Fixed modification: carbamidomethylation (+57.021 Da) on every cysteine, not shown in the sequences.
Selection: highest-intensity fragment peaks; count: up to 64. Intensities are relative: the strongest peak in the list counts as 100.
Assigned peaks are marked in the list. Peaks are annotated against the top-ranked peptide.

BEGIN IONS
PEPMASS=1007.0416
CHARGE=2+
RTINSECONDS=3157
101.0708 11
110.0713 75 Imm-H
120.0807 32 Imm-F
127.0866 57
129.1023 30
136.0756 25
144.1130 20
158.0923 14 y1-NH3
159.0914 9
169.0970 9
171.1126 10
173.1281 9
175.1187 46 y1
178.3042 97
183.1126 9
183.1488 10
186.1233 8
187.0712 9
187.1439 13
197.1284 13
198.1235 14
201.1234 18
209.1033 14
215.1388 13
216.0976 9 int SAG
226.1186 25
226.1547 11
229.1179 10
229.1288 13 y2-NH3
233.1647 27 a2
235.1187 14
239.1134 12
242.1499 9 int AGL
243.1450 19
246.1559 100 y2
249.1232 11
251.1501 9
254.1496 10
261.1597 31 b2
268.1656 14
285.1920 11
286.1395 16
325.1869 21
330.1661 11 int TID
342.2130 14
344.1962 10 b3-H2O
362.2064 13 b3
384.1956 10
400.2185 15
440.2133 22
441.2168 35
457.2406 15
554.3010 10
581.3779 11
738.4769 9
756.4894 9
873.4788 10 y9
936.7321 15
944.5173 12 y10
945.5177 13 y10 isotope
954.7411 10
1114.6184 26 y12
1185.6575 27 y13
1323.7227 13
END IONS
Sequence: IFTIDTHAGLASAGLLADAR 90%
PTMs: none; Formula: C89H145N25O28; Precursor mass error: -0.2 ppm; Explained intensity: 38%; Bonds covered: 8 of 19; Protein match: Proteasome subunit alpha type (O3P69_015101, A0AAW0T3A2); Residues: 67-86; Precursor neutral mass: 2012.069 Da; Stretches of unproven order: I1-F2, I4-H7, G9-L10, S12-D18

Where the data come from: The specimen is from Scylla paramamosain. Proteolysis was carried out with trypsin. Instrument used: Orbitrap Fusion Lumos. Fragmentation used: HCD.